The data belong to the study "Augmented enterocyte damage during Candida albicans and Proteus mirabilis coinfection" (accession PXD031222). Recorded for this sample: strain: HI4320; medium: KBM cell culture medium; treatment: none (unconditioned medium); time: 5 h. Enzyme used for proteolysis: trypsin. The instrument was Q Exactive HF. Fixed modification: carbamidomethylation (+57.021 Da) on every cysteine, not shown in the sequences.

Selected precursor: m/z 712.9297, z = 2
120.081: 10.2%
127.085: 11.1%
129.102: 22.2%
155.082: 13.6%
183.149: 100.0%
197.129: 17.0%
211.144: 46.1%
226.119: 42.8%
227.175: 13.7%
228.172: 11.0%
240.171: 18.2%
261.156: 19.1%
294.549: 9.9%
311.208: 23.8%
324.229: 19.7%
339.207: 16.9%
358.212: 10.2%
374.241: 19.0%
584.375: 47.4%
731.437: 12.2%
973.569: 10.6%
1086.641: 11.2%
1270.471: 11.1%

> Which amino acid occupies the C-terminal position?
K, that is, lysine.

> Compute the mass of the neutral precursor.
A neutral mass of 1423.845 Da follows from (m/z − 1.00728) × 2.

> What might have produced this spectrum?
AGPILLEFPLLNK, probability 0.99

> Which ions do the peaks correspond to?
261.156 [y(2)], 374.241 [y(3)], 584.375 [y(5)], 731.437 [y(6)], 973.569 [y(8)], 1086.641 [y(9)], 226.119 [b(3)], 339.207 [b(4)], 129.102 [y(1)-H2O], 311.208 [a(4)], 324.229 [int(PIL)], 358.212 [int(FPL)], 120.081 [immonium F]

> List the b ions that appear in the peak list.
b3 and b4.

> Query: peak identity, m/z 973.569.
At m/z 973.569: y(8), corresponding to the last 8 residues (LEFPLLNK), charge 1+.

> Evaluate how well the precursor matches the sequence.
The deviation from the calculated m/z of 712.9292 is +0.7 ppm.